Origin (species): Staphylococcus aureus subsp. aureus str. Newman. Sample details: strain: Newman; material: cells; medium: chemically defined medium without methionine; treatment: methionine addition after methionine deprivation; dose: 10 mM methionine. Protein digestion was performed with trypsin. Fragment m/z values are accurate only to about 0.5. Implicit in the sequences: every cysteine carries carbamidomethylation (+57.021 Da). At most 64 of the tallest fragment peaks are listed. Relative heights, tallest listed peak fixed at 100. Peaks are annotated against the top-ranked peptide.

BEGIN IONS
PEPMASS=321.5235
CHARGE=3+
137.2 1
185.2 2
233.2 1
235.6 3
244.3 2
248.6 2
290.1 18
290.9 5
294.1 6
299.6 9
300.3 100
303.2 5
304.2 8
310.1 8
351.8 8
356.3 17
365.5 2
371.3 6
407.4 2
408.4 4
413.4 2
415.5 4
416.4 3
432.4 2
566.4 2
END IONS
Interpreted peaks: 356.3 = y3 +GNR(+10), 566.4 = y5 +PI, 351.8 = y6^2 +K(+8), 408.4 = y7^2 +L, 304.2 = b5^2
Sequences that fit:
* M(ox)LK(+8)PIGNR(+10)	99%
PTMs: oxidation on M1, a heavy SILAC label on K3 and a heavy SILAC label on R8
Formula: C28[13C]12H73N7[15N]6O11S
Mass error: -1.2 ppm
Explained intensity: 17%
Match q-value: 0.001
Protein: Co-chaperonin GroES (groES, A6QIM8)
Location: 1-8
Species: Staphylococcus aureus